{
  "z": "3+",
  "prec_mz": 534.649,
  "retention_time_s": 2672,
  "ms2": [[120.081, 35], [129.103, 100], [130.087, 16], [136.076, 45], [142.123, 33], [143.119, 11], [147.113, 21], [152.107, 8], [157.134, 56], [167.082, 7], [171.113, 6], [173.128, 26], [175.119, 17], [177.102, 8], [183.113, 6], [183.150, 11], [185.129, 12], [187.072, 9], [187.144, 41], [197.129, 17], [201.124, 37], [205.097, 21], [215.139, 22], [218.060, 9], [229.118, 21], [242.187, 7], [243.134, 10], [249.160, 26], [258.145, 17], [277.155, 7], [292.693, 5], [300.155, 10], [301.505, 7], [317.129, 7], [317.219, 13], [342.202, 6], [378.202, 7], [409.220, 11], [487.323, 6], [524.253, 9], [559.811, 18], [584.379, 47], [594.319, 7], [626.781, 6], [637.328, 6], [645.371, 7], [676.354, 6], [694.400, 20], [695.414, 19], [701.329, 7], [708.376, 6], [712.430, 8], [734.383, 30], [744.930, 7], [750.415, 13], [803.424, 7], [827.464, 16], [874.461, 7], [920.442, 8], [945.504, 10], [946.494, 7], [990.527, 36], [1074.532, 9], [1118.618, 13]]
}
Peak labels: 147.113 y(1), 317.219 y(3), 487.323 y(5), 584.379 y(6), 292.693 y(6)^2, 712.430 y(7), 827.464 y(8), 990.527 y(9), 1118.618 y(10), 559.811 y(10)^2, 694.400 y(13)^2, 744.930 y(14)^2, 215.139 b(2), 129.103 y(1)-H2O, 130.087 y(1)-NH3, 242.187 y(2)-H2O, 695.414 y(7)-NH3, 197.129 b(2)-H2O, 187.144 a(2), 258.145 internal TVG, 136.076 Y immonium
Peptide call: ITVGIKYDQPGLGLK - 0.99
Chemical formula: C74H124N18O21
Share of listed intensity explained: 46%
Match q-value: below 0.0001
Measured neutral mass: 1600.925 Da

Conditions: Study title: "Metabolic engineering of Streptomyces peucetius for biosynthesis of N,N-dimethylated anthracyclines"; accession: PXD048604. This sample is of Streptomyces peucetius subsp. caesius origin. Proteolysis was carried out with trypsin. MS instrument: Q Exactive HF | fragmentation: HCD.